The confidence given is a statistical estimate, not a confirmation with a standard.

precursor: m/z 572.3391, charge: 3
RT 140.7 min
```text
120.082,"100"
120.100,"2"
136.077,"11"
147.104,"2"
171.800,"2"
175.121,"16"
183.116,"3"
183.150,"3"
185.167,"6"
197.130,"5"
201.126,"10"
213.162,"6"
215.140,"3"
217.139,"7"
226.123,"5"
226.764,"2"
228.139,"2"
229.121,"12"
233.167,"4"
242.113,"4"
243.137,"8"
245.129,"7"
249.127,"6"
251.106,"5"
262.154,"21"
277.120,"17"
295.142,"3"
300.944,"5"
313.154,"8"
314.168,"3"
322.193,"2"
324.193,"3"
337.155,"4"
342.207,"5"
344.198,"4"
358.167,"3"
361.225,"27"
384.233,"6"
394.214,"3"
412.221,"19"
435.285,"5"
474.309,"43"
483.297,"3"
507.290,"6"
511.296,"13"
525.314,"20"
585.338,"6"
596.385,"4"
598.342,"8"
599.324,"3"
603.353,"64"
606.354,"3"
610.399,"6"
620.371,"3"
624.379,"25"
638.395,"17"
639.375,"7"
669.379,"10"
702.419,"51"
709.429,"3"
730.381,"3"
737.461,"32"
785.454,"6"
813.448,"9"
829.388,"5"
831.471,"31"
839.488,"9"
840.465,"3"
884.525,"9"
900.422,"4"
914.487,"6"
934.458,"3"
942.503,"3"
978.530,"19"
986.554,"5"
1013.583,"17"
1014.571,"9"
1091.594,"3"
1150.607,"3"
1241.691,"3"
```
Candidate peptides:
#1 VPGSAVLLFEVELVSR [0.99]
Molecular formula: C79H131N19O23
Monoisotopic mass: 1713.9665 Da
Intensity explained: 74%
Bonds covered: 12 of 15
Precursor neutral mass: 1713.995 Da
Peak assignments:
120.082,Imm-F
175.121,y_1+
185.167,internal-VL-CO
197.130,b_2+
201.126,internal-EV-CO
213.162,internal-VL
215.140,internal-EL-CO
229.121,internal-EV
243.137,internal-EL
245.129,y_2-NH3+
249.127,internal-FE-CO
262.154,y_2+
277.120,internal-FE
313.154,internal-PGSA
324.193,internal-VEL-H2O
342.207,internal-VEL
344.198,y_3-NH3+
358.167,internal-EVE
361.225,y_3+
394.214,b_5-H2O+
412.221,b_5+
474.309,y_4+
483.297,a_6+
511.296,b_6+
585.338,y_5-H2O+
596.385,a_7+
603.353,y_5+
606.354,b_7-H2O+
624.379,b_7+
702.419,y_6+
737.461,b_8+
813.448,y_7-H2O+
831.471,y_7+
884.525,b_9+
978.530,y_8+
1013.583,b_10+
1091.594,y_9+
1241.691,b_12+

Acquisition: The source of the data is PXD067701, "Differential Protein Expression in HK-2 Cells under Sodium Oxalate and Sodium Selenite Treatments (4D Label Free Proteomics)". organism=Homo sapiens. The sample: strain: HK-2; material: cells; treatment: sodium oxalate. Protease for the digest: trypsin. The instrument was Q Exactive, and the fragmentation method was HCD.